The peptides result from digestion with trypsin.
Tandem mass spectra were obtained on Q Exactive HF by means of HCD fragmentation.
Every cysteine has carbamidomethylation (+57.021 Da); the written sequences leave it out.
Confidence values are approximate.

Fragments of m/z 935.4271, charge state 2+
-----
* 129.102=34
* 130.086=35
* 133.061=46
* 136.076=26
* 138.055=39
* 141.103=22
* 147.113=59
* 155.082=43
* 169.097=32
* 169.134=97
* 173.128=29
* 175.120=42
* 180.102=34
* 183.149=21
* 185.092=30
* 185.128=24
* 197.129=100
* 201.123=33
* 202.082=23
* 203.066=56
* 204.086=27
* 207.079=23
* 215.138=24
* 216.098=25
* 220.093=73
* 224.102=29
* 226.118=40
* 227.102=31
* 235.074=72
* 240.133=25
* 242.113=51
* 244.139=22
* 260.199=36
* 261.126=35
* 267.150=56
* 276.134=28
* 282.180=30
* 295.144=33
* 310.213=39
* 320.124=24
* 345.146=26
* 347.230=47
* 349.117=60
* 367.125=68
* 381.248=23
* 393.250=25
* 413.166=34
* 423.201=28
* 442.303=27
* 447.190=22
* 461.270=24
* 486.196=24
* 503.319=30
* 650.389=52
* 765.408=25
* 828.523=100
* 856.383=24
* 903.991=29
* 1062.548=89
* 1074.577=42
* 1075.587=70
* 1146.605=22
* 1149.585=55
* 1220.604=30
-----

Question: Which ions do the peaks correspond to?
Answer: [(147.113, "y1"), (260.199, "y2"), (347.230, "y3"), (503.319, "y5"), (650.389, "y6"), (765.408, "y7"), (1062.548, "y10"), (1149.585, "y11"), (1220.604, "y12"), (155.082, "b2"), (242.113, "b3"), (129.102, "y1-H2O"), (130.086, "y1-NH3"), (224.102, "b3-H2O"), (486.196, "b5-NH3"), (320.124, "int DFG"), (413.166, "int PEAD")]

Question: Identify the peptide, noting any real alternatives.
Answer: GPSFNM[Oxidation]ASPEADFGVSLK, 99%

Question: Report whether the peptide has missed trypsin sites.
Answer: No site was missed.